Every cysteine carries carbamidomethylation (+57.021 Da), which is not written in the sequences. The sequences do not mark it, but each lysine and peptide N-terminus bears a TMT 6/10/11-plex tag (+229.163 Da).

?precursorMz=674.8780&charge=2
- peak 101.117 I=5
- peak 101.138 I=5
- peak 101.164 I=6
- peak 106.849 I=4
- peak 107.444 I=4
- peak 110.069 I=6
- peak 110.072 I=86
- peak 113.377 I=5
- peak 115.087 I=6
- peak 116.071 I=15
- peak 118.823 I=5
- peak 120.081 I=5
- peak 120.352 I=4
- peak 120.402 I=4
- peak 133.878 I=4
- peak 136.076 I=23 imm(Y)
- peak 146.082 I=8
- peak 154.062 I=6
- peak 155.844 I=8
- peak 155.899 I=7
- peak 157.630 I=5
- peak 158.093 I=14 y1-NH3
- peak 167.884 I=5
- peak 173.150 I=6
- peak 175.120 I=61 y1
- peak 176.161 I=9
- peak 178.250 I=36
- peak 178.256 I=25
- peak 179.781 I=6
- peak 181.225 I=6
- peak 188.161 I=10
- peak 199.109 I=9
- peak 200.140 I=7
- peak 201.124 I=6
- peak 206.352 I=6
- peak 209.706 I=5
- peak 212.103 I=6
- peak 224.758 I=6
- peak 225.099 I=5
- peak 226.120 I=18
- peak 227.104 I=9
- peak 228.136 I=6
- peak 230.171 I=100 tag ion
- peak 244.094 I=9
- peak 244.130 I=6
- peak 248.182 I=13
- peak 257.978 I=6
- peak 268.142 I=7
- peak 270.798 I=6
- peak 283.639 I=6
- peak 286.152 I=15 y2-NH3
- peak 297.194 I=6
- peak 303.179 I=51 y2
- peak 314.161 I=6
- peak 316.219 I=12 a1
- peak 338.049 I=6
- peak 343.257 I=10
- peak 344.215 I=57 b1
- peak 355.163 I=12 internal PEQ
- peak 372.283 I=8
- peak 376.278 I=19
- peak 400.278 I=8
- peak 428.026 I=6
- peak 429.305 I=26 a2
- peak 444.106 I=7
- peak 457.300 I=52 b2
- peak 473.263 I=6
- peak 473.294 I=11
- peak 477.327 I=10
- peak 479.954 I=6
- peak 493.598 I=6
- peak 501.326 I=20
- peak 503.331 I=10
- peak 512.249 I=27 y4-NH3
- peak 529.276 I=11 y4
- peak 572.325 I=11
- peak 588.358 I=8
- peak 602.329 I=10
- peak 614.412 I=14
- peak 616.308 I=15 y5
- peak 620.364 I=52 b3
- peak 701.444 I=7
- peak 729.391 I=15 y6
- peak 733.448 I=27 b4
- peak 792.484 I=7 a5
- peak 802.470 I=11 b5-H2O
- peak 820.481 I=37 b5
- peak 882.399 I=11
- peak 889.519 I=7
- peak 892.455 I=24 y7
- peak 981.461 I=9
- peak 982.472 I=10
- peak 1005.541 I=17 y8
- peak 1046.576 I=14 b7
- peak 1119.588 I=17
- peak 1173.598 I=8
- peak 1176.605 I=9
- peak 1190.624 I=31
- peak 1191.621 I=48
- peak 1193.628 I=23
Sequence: NIYLSPEQR - very strong, 99%
PTMs: only the fixed ones
Formula: C57[13C]4H98N15[15N]O18
Precursor mass error: +4.8 ppm
Share of listed intensity explained: 46%
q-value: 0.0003
Protein: Pantothenate synthetase (panC, B8FZE0)
Organism: Desulfitobacterium hafniense
Observed mass: 1347.741 Da
Stretches of unproven order: P6-E7

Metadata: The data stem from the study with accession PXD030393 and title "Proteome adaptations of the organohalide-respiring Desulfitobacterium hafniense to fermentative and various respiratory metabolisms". The sample was sourced from Desulfitobacterium hafniense DCB-2. Sample details: strain: DCB-2; material: cells; extract: OFF-Gel peptide fraction; fraction: 05. Cleavage enzyme: trypsin. Instrument used: Orbitrap Fusion Lumos. Fragmentation used: HCD.